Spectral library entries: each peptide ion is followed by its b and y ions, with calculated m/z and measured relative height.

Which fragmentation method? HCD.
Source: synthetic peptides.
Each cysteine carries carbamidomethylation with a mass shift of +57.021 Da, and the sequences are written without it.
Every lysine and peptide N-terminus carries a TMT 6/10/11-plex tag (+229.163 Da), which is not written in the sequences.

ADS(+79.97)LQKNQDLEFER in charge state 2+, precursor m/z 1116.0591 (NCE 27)
[175.12,37] "y1"
[301.21,5] "b1"
[304.16,6] "y2"
[416.23,100] "b2"
[451.23,28] "y3"
[580.27,10] "y4"
[583.23,3] "b3"
[693.36,90] "y5"
[808.38,8] "y6"
[824.38,8] "b5"
[824.95,10] "y11++"
[908.45,51] "y12++"
[936.44,7] "y7"
[965.96,5] "y13++"
[1029.00,6] "b13++"
[1181.63,6] "b6"
[1538.76,9] "b9"

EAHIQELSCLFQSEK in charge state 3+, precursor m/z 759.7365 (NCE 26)
[284.16,4] "b3++"
[340.70,4] "b4++"
[359.21,3] "b1"
[360.71,4] "y4++"
[376.28,30] "y1"
[404.73,25] "b5++"
[430.25,3] "b2"
[434.24,6] "y5++"
[469.25,65] "b6++"
[490.78,1] "y6++"
[505.32,32] "y2"
[525.79,54] "b7++"
[567.31,18] "b3"
[569.31,30] "b8++"
[570.80,6] "y7++"
[592.35,100] "y3"
[614.32,1] "y8++"
[649.32,47] "b9++"
[680.39,19] "b4"
[705.87,56] "b10++"
[720.41,73] "y4"
[735.38,2] "y10++"
[779.40,32] "b11++"
[799.41,2] "y11++"
[808.45,8] "b5"
[843.43,26] "b12++"
[867.48,80] "y5"
[886.95,8] "b13++"
[937.49,9] "b6"
[951.47,4] "b14++"
[980.56,18] "y6"
[1050.58,10] "b7"
[1137.61,7] "b8"
[1140.59,12] "y7"
[1227.62,19] "y8"
[1297.64,3] "b9"
[1340.71,4] "y9"
[1410.72,4] "b10"
[1469.75,2] "y10"
[1557.79,2] "b11"

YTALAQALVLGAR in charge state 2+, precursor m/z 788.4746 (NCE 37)
[175.12,78] "y1"
[246.16,6] "y2"
[303.18,18] "y3"
[393.23,100] "b1"
[416.26,24] "y4"
[494.28,62] "b2"
[515.33,15] "y5"
[565.32,84] "b3"
[628.41,14] "y6"
[678.40,88] "b4"
[699.45,24] "y7"
[749.44,57] "b5"
[827.51,32] "y8"
[877.50,42] "b6"
[898.55,60] "y9"
[948.54,69] "b7"
[1011.63,41] "y10"
[1061.62,38] "b8"
[1082.67,48] "y11"
[1160.69,20] "b9"
[1183.72,81] "y12"
[1273.77,5] "b10"
[1330.79,4] "b11"
[1401.83,11] "b12"

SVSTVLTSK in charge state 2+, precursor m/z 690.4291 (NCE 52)
[317.20,100] "b1"
[376.28,27] "y1"
[416.27,38] "b2"
[463.31,17] "y2"
[503.30,51] "b3"
[564.36,13] "y3"
[604.35,42] "b4"
[677.44,5] "y4"
[703.42,10] "b5"
[816.50,4] "b6"